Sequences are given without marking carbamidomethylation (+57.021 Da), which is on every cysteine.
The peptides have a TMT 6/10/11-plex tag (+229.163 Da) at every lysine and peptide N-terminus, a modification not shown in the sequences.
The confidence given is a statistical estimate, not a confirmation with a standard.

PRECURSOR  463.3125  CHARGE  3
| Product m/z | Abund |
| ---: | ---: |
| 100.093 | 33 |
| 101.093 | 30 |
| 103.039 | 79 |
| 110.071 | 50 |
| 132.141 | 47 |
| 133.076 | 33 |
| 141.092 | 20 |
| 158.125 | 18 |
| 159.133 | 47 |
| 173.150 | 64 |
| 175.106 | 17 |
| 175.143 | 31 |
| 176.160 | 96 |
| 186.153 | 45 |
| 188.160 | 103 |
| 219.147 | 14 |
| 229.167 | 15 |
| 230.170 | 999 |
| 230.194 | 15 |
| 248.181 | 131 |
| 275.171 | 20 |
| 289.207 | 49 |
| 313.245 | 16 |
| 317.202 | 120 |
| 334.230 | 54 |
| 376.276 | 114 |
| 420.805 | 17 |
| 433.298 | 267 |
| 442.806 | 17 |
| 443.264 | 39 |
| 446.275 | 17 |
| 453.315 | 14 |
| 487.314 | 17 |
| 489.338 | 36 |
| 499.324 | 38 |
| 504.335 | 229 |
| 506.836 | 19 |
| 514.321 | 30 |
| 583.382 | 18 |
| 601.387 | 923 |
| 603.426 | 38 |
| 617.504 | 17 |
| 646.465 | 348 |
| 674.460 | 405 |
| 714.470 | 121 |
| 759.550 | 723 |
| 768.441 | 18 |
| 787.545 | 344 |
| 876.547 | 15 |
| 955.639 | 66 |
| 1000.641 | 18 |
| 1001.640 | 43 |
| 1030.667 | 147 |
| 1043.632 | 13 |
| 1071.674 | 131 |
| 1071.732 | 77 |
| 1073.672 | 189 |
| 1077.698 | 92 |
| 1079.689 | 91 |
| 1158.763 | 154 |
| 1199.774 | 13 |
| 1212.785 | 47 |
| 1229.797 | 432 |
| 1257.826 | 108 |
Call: SKLPAGK - 99%
Chemical formula: C55[13C]12H117N12[15N]3O15
Error: -0.8 ppm
Explained intensity: 64%
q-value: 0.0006
Protein: Cytoplasmic dynein 1 light intermediate chain 1 (DYNC1LI1, Q9Y6G9)
Ion assignments: cleaved tag at 230.17, a1 at 289.21, b1 at 317.20, y1 at 376.28, y2 at 433.30, b4 2+ at 442.81, y3-NH3 at 487.31, y3 at 504.34, b6 2+ at 506.84, y4 at 601.39, a2 at 646.47, b2 at 674.46, y5 at 714.47, a3 at 759.55, b3 at 787.55, b5 at 955.64, y6 at 1071.73

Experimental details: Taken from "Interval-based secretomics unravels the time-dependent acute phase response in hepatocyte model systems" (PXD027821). The material is from Homo sapiens. Sample details: material: secretome (cell culture supernatant). Proteins were subjected to digestion with trypsin. The mass spectrometer used for acquisition was Q Exactive.